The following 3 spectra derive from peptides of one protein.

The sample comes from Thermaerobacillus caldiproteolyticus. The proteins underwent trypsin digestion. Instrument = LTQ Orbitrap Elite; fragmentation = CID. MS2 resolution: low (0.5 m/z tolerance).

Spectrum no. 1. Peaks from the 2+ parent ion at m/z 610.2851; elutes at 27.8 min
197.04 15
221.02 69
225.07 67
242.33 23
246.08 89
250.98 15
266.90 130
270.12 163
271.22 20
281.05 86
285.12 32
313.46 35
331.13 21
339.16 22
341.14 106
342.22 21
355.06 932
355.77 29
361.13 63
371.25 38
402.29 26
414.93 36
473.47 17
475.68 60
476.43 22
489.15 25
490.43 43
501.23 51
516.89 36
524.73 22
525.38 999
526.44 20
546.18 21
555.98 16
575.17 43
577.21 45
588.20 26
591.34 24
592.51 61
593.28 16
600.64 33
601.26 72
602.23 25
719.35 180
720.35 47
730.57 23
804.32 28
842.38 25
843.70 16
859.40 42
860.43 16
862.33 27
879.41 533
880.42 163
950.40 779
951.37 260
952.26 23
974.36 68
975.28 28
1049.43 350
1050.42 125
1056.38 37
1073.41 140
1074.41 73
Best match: AVVAC(cam)NDEDVK, probability 99%
Marked peaks: 246.08: y2 +VK, 361.13: y3 +D, 719.35: y6 +NDE, 879.41: y7 +C(cam), 950.40: y8 +A, 475.68: y8²⁺, 1049.43: y9 +V, 525.38: y9²⁺, 270.12: b3 +AVV, 341.14: b4 +A, 501.23: b5 +C(cam), 859.40: b8 +NDE, 974.36: b9 +D, 1073.41: b10 +V, 588.20: y5-NH3, 862.33: y7-NH3, 842.38: b8-NH3, 1056.38: b10-NH3, 601.26: parent-H2O²⁺, 720.35: y6 M+1, 860.43: b8 M+1, 880.42: y7 M+1, 951.37: y8 M+1, 975.28: b9 M+1, 1050.42: y9 M+1, 1074.41: b10 M+1

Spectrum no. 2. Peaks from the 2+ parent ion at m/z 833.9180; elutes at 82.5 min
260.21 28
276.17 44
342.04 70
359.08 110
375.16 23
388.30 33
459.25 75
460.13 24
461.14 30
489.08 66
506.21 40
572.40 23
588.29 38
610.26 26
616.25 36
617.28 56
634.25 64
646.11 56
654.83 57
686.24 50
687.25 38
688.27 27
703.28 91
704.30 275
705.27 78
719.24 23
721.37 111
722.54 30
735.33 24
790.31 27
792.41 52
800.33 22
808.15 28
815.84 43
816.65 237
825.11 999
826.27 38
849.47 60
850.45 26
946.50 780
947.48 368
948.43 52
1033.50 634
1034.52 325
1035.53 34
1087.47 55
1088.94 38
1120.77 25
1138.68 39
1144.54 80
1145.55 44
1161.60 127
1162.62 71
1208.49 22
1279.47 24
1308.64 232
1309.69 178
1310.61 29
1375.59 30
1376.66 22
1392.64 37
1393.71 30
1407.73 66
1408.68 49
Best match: QMVFQSPGGFEAIQK, probability 99%
Marked peaks: 388.30: y3 +IQK, 459.25: y4 +A, 588.29: y5 +E, 735.33: y6 +F, 792.41: y7 +G, 849.47: y8 +G, 946.50: y9 +P, 1033.50: y10 +S, 1161.60: y11 +Q, 1308.64: y12 +F, 654.83: y12²⁺, 1407.73: y13 +V, 260.21: b2 +QM, 359.08: b3 +V, 506.21: b4 +F, 634.25: b5 +Q, 721.37: b6 +S, 1208.49: b11, 1279.47: b12 +A, 1392.64: b13 +I, 1144.54: y11-NH3, 342.04: b3-NH3, 616.25: b5-H2O, 617.28: b5-NH3, 703.28: b6-H2O, 704.30: b6-NH3, 800.33: b7-H2O, 1375.59: b13-NH3, 825.11: parent-H2O²⁺, 460.13: y4 M+1, 705.27: b6-NH3 M+1, 722.54: b6 M+1, 850.45: y8 M+1, 947.48: y9 M+1, 1034.52: y10 M+1, 1145.55: y11-NH3 M+1, 1162.62: y11 M+1, 1309.69: y12 M+1, 1376.66: b13-NH3 M+1, 1393.71: b13 M+1, 1408.68: y13 M+1

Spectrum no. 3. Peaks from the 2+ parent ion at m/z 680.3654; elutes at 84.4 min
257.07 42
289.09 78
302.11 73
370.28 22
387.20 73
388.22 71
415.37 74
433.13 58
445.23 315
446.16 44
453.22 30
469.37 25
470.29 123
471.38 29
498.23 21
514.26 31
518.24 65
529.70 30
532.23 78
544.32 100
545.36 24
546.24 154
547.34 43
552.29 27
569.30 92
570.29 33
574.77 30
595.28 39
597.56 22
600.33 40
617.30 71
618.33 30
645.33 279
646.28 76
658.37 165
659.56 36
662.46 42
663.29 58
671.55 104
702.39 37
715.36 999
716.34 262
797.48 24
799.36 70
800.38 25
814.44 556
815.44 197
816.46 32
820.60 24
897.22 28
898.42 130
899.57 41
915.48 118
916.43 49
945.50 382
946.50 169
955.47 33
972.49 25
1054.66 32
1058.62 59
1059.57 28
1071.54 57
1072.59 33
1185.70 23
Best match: LGMLMVGNVGVNR, probability 99%
Marked peaks: 289.09: y2 +NR, 388.22: y3 +V, 445.23: y4 +G, 544.32: y5 +V, 658.37: y6 +N, 715.36: y7 +G, 814.44: y8 +V, 945.50: y9 +M, 1058.62: y10 +L, 595.28: y11²⁺ +M, 302.11: b3 +LGM, 415.37: b4 +L, 546.24: b5 +M, 645.33: b6 +V, 702.39: b7 +G, 915.48: b9 +NV, 972.49: b10 +G, 1071.54: b11 +V, 1185.70: b12 +N, 370.28: y3-H2O, 797.48: y8-NH3, 799.36: b8-NH3, 898.42: b9-NH3, 955.47: b10-NH3, 387.20: a4, 518.24: a5, 617.30: a6, 671.55: parent-H2O²⁺, 446.16: y4 M+1, 545.36: y5 M+1, 547.34: b5 M+1, 646.28: b6 M+1, 659.56: y6 M+1, 716.34: y7 M+1, 800.38: b8-NH3 M+1, 815.44: y8 M+1, 899.57: b9-NH3 M+1, 916.43: b9 M+1, 946.50: y9 M+1, 1059.57: y10 M+1, 1072.59: b11 M+1

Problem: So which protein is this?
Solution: N-acetylmuramoyl-L-alanine amidase (HNR31_001190, A0A7W0BYC2).

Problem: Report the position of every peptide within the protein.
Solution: AVVACNDEDVK (2-12), LGMLMVGNVGVNR (28-40), QMVFQSPGGFEAIQK (56-70).

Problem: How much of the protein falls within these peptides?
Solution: Of the 140 residues in the protein, the peptides cover 39, or 28%.